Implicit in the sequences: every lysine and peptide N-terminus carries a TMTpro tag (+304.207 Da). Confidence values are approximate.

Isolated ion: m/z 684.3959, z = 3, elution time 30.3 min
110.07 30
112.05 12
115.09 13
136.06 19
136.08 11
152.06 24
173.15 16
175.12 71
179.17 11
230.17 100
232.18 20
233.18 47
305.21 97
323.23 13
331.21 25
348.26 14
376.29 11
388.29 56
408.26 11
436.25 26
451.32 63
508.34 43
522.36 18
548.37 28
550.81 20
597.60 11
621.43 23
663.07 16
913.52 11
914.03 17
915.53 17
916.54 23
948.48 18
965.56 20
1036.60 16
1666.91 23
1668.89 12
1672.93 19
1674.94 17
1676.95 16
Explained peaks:
* 305.21 = cleaved tag
* 451.32 = y1+
* 508.34 = y2+
* 436.25 = b1+
* 621.43 = y3+
* 965.56 = y7+
* 1036.60 = y8+
* 663.07 = p-CH4SO+++
* 408.26 = a1+
Possible identities:
1) MM[Oxidation]KAGGTEIGK 95%
Formula: C70[13C]21H158N16[15N]6O25S2
Precursor mass error: -3.8 ppm
Intensity explained: 30%
Cleavages seen: 6 of 10
Precursor neutral mass: 2050.166 Da
Stretches of unproven order: M2-K3, G5-E8

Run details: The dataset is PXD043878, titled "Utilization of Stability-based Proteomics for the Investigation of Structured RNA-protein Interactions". Species: Homo sapiens. Experimental condition: strain: LNCaP; material: nuclear lysate. Enzymatic digestion was performed using trypsin. These are HCD spectra acquired on Orbitrap Exploris 480.